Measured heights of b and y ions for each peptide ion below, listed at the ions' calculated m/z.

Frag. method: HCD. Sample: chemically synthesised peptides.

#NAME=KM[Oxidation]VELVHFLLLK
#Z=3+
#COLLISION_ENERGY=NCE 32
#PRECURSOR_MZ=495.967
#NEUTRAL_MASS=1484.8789
Ion m/z	Rel. Int.	annotation
147.113	0.67	y1
260.197	0.31	y2
276.138	0.05	b2
373.281	0.15	y3
375.206	0.04	b3
385.750	0.51	y6²⁺
427.234	0.93	b7²⁺
435.284	0.04	y7²⁺
486.365	0.21	y4
491.826	0.07	y8²⁺
500.768	1.00	b8²⁺
504.249	0.14	b4
556.347	0.06	y9²⁺
557.310	0.85	b9²⁺
605.882	0.16	y10²⁺
613.852	0.34	b10²⁺
617.333	0.30	b5
633.433	0.52	y5
670.394	0.06	b11²⁺
679.399	0.12	y11²⁺
716.401	0.44	b6
770.492	0.40	y6
853.460	0.09	b7
869.561	0.10	y7
982.645	0.06	y8
1000.528	0.02	b8
1111.687	0.07	y9

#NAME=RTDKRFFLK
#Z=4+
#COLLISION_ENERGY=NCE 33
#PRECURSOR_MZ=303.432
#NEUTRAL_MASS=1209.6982
Ion m/z	Rel. Int.	annotation
147.113	0.91	y1
219.798	0.08	b5³⁺
258.156	0.38	b2
260.197	0.42	y2
329.193	0.55	b5²⁺
355.721	0.11	y5²⁺
373.183	1.00	b3
402.727	0.17	b6²⁺
407.265	0.08	y3
476.262	0.09	b7²⁺
501.278	0.17	b4
710.435	0.06	y5

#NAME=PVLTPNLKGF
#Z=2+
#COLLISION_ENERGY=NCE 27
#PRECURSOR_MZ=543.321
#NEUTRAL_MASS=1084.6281
Ion m/z	Rel. Int.	annotation
166.086	1.00	y1
197.128	0.80	b2
223.108	0.09	y2
310.213	0.32	b3
338.195	0.03	y6²⁺
351.203	0.14	y3
411.260	0.22	b4
432.271	0.03	b8²⁺
460.782	0.04	b9²⁺
464.287	0.04	y4
622.356	0.07	b6
675.382	0.81	y6
735.440	0.15	b7
776.430	0.49	y7
863.535	0.04	b8
889.514	0.90	y8
988.583	0.17	y9

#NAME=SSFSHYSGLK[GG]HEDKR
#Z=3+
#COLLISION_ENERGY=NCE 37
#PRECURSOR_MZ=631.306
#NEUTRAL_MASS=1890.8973
Ion m/z	Rel. Int.	annotation
175.071	0.09	b2
175.119	0.37	y1
303.214	1.00	y2
322.140	0.03	b3
342.675	0.18	y5²⁺
418.241	0.11	y3
463.744	0.08	y6²⁺
520.286	0.04	y7²⁺
546.231	0.07	b5
547.283	0.25	y4
548.797	0.08	y8²⁺
592.313	0.20	y9²⁺
673.844	0.28	y10²⁺
684.342	0.52	y5
709.294	0.07	b6
742.374	0.12	y11²⁺
785.890	0.15	y12²⁺
795.353	0.05	b13²⁺
796.326	0.03	b7
853.348	0.07	b8
859.400	0.05	b14²⁺
926.480	0.16	y6
966.432	0.04	b9
1096.586	0.09	y8
1183.618	0.22	y9
1346.681	0.12	y10

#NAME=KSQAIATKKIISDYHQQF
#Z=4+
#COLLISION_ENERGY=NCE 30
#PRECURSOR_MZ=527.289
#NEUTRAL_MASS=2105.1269
Ion m/z	Rel. Int.	annotation
166.086	1.00	y1
216.134	0.03	b2
264.661	0.03	b5²⁺
294.145	0.06	y2
344.193	0.07	b3
415.230	0.55	b4
462.277	0.09	b13³⁺
478.798	0.14	b9²⁺
503.268	0.04	y12³⁺
526.947	0.30	y13³⁺
535.340	0.17	b10²⁺
559.262	0.06	y4
562.318	0.29	b15³⁺
591.882	0.09	b11²⁺
605.004	0.58	b16³⁺
647.690	0.52	b17³⁺
660.018	0.06	y17³⁺
692.912	0.13	b13²⁺
700.399	0.07	b7
722.326	0.09	y5
754.399	0.06	y12²⁺
774.443	0.17	b14²⁺
789.917	0.10	y13²⁺
828.494	0.09	b8
837.353	0.06	y6
842.973	0.22	b15²⁺
881.978	0.04	y15²⁺
907.002	0.12	b16²⁺
924.385	0.12	y7

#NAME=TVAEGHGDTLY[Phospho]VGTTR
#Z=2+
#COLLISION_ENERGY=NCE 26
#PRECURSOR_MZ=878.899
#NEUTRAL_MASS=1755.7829
Ion m/z	Rel. Int.	annotation
175.119	0.12	y1
201.123	0.10	b2
272.160	0.05	b3
276.167	0.04	y2
377.214	0.03	y3
401.203	0.04	b4
434.236	0.27	y4
533.304	0.18	y5
595.283	0.41	b6
650.290	0.44	y11²⁺
652.305	0.11	b7
678.801	0.46	y12²⁺
743.322	0.29	y13²⁺
767.332	0.29	b8
776.334	0.20	y6
778.841	1.00	y14²⁺
828.375	0.05	y15²⁺
868.380	0.06	b9
889.418	0.10	y7
981.464	0.05	b10
990.466	0.26	y8
1105.493	0.15	y9
1162.514	0.62	y10
1224.493	0.11	b11
1299.573	0.14	y11
1323.562	0.15	b12
1356.594	0.14	y12